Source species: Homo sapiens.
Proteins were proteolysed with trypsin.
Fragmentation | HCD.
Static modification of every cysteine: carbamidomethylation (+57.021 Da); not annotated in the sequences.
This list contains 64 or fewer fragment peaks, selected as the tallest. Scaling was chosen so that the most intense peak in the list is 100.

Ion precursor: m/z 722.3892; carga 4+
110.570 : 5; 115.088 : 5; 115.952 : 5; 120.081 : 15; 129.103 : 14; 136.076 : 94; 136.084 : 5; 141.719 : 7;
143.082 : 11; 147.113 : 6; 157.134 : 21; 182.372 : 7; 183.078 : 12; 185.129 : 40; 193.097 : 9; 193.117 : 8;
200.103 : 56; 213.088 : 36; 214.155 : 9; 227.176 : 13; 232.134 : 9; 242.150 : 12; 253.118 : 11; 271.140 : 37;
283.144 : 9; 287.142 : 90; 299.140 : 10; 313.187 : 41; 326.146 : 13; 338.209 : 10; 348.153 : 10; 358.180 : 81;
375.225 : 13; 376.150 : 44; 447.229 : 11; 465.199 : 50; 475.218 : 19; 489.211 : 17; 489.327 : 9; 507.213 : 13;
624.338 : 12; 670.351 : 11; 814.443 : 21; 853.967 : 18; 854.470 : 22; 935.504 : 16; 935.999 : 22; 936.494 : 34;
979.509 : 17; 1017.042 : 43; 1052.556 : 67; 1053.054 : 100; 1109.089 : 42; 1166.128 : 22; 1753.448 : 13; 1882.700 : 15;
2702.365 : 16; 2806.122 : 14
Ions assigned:
y1: 147.113
y3: 375.225
y14²⁺: 853.967
y15²⁺: 935.504
y16²⁺: 1017.042
y17²⁺: 1052.556
y18²⁺: 1109.089
b2: 287.142
b3: 358.180
b6: 670.351
b8: 854.470
y1-H2O: 129.103
internal-AAQ: 271.140
internal-AQL: 313.187
immonium F: 120.081
immonium Y: 136.076
y15²⁺ iso1: 935.999
y15²⁺ iso2: 936.494
y17²⁺ iso1: 1053.054
Proposed peptides:
#1 (+42.01)-MIAAQLLAYYFTELKDDQVKKIDK: fairly high
Modifications: acetylation on the N-terminus
Molecular formula: C133H212N30O39S
Theoretical neutral mass: 2885.5249 Da
Precursor mass error: +1.0 ppm
Intensity explained: 55%
Protein match: Hexokinase-1 (HK1, P19367)
Protein positions: 1-24
Protein's organism: Homo sapiens
Measured neutral mass: 2885.528 Da
Residues whose order the peaks leave open: M1-I2, A4-L6, F11-K21, I22-D23